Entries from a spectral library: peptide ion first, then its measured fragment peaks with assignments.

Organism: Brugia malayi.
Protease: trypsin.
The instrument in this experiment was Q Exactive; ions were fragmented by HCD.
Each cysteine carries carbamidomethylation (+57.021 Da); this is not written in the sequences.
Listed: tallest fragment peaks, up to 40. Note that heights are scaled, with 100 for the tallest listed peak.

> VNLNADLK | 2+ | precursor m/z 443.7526
110.071 35
120.081 28
124.075 10
126.091 21
127.086 19
129.102 77 y1-H2O
130.086 54 y1-NH3
133.061 24
136.076 24
141.066 12
141.102 20
147.113 74 y1
155.118 18
158.092 18 internal NA-CO
169.060 15
169.097 63
173.128 10
175.119 24
183.112 29
186.087 51 internal NA
186.123 22 a2
197.092 49 b2-NH3
200.139 34 internal NL-CO
201.123 22
211.107 20
214.118 85 b2
228.134 50 internal NL
242.186 13 y2-H2O
254.149 11
260.196 100 y2
301.113 24 internal NAD
325.149 14
375.222 21 y3
379.197 11
414.197 24 internal LNAD
446.260 39 y4
560.303 55 y5
673.386 100 y6
770.401 31 y7-NH3
787.429 72 y7
Confidence: high

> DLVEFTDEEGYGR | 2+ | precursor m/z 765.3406
102.055 4 E immonium
112.087 4 R-NH3 immonium
115.087 3
116.071 3
120.081 20 F immonium
136.076 16 Y immonium
141.102 4
156.102 4
158.092 8 y1-NH3
172.108 3
175.119 8 y1
183.113 6
185.165 2
186.091 2
193.097 5
201.123 100 a2
215.114 6 y2-NH3
217.082 7 internal TD
229.118 77 b2
231.113 7 internal FT-H2O
232.140 8 y2
241.082 4
245.077 6 internal DE
249.123 6 internal FT
259.107 4
283.165 4
328.186 16 b3
395.204 3 y3
452.225 18 y4
457.229 6 b4
581.267 10 y5
692.299 3 y6-H2O
710.310 15 y6
825.337 16 y7
926.385 27 y8
1055.442 3 y9-H2O
1073.453 29 y9
1184.483 5 y10-H2O
1202.496 25 y10
1301.565 4 y11
Confidence: high

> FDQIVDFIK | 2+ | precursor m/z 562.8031
101.071 11 Q immonium
103.054 7
110.071 8
120.080 100 F immonium
129.065 4
129.102 8 y1-H2O
130.064 3
130.086 8 y1-NH3
133.060 3
136.075 6
147.112 11 y1
155.081 3
159.091 4
175.118 7
185.164 4 internal IV-CO
197.127 4
213.158 3 internal IV
214.154 4
215.102 5 internal VD
217.096 9
230.112 6
233.163 4
235.106 13 a2
244.091 8 internal DQ
260.196 4 y2
263.101 11 b2
328.185 5 internal IVD
362.169 4 internal VDF
379.105 4
391.159 5 b3
407.100 4
407.262 5 y3
422.748 4 y7-H2O 2+
423.250 4 y7-H2O 2+ M+1
522.290 5 y4
621.357 12 y5
734.440 7 y6
845.474 4 y7-NH3
862.498 5 y7
977.525 5 y8
Confidence: high

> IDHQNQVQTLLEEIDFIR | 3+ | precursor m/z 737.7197
101.071 35 Q immonium
110.072 100 H immonium
120.081 80 F immonium
129.102 21
136.076 38
143.118 19
147.113 14
159.077 14
159.092 13
167.093 15
169.134 19
171.113 20
175.119 47 y1
187.144 23 internal TL-CO
197.129 16 internal TL-H2O
199.181 29
201.123 19 a2
212.103 24
213.087 13
215.139 36 internal TL
225.098 13 internal DH-CO
226.119 15
229.155 34
233.165 16
235.107 15
243.134 20 internal LE
253.093 20 internal DH
266.125 18 internal HQ
286.140 20
366.177 18 b3
435.271 54 y3
523.754 20 b9-H2O 2+
532.760 14 b9 2+
550.301 22 y4
663.380 36 y5
792.425 34 y6
835.406 25 b7
921.469 58 y7
1034.552 41 y8
1147.628 13 y9
Confidence: high